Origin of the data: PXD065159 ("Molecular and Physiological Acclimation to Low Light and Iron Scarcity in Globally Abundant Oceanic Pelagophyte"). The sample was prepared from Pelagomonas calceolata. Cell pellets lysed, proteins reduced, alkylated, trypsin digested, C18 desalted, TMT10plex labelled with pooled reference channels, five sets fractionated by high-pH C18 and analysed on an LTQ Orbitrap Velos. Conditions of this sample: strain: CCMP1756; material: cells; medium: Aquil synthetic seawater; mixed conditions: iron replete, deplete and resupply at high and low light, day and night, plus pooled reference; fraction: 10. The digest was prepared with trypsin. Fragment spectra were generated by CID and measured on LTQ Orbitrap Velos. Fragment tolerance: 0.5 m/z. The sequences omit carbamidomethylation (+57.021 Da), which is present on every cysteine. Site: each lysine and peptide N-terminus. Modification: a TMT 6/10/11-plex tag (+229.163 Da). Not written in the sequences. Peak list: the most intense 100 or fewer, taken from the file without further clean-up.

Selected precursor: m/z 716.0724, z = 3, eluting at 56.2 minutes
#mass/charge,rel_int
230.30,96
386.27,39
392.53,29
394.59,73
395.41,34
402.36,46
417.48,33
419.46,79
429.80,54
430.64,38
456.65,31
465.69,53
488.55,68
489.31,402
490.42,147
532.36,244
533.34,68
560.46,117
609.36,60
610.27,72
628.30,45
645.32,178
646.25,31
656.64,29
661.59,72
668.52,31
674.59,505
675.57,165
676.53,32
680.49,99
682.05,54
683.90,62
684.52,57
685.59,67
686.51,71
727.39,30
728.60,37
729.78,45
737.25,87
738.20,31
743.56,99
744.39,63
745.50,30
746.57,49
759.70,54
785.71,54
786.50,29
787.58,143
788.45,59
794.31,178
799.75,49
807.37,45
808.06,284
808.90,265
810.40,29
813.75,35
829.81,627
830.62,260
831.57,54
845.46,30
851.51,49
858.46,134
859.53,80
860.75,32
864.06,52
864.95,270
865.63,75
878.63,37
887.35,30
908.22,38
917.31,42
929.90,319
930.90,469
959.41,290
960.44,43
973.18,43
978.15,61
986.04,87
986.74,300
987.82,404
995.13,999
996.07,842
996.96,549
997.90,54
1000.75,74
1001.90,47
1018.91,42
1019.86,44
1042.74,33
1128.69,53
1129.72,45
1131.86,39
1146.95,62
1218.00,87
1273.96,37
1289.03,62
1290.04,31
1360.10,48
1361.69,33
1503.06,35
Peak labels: y3 at 419.46, y4 at 532.36, y5 at 661.59, y6 at 1018.91, y7 at 1146.95, y8 at 1218.00, y9 at 1289.03, y9^2+ at 645.32, y10^2+ at 680.49, y11^2+ at 737.25, y12^2+ at 794.31, y13^2+ at 829.81, y14^2+ at 887.35, y15^2+ at 930.90, b3 at 489.31, b4 at 560.46, b5 at 674.59, b6 at 787.58, b7 at 858.46, b10 at 1128.69, b11^2+ at 743.56, b12^2+ at 808.06, b13^2+ at 864.95, b15^2+ at 986.74, b3 isotope at 490.42, y4 isotope at 533.34, b5 isotope at 675.57, b6 isotope at 788.45, b7 isotope at 859.53, b10 isotope at 1129.72, y9 isotope at 1290.04
Ranked matches:
1) GSDANIAAAQKELMIR, 99%
Modified residues: only the fixed ones
Chemical formula: C86[13C]8H162N24[15N]2O28S
Calculated monoisotopic mass: 2145.1982 Da
Intensity explained: 43%
Bond coverage: 14 of 15
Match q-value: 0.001